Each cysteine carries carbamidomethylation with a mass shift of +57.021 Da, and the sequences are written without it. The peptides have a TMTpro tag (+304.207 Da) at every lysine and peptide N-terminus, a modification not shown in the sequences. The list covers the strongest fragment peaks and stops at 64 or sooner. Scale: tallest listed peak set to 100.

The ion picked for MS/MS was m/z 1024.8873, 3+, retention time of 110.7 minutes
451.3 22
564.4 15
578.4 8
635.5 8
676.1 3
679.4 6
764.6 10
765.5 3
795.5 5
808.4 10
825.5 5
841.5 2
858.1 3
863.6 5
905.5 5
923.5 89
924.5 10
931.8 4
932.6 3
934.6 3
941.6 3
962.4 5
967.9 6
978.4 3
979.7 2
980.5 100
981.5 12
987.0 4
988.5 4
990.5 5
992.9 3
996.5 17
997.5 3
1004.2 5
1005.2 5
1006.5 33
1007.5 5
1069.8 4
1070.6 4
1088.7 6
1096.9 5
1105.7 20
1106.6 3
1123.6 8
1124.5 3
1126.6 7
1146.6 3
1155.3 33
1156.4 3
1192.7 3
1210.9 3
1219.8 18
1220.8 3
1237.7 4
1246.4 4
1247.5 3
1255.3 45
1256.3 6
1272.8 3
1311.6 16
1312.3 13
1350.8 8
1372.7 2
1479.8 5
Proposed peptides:
#1 LMFVNDVNLENSSLEEAVEALK, 0.99
Calculated monoisotopic mass: 3071.6346 Da | Precursor error: +1.8 ppm | Intensity explained: 42% | Cleavages seen: 11 of 21 | Organism: Homo sapiens | Precursor neutral mass: 3071.640 Da | Order not shown by the fragments: L1-V4, N5-V7, E10-L14
Matched peaks: 451.3 (y1), 564.4 (y2), 635.5 (y3), 764.6 (y4), 765.5 (y4 isotope), 795.5 (b4), 863.6 (y5), 934.6 (y6), 996.5 (b15-H2O++ or a6), 1006.5 (b6-H2O), 1105.7 (b17++ or b7-H2O), 1123.6 (b7), 1124.5 (b7 isotope), 1155.3 (b18++), 1192.7 (y8), 1219.8 (b19++), 1237.7 (b8), 1255.3 (b20++), 1311.6 (b21++), 1350.8 (b9)

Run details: Organism(s): Homo sapiens. The protease here was trypsin. The mass spectrometer used was Orbitrap Eclipse, with CID as the fragmentation method. Fragment tolerance: 0.5 m/z.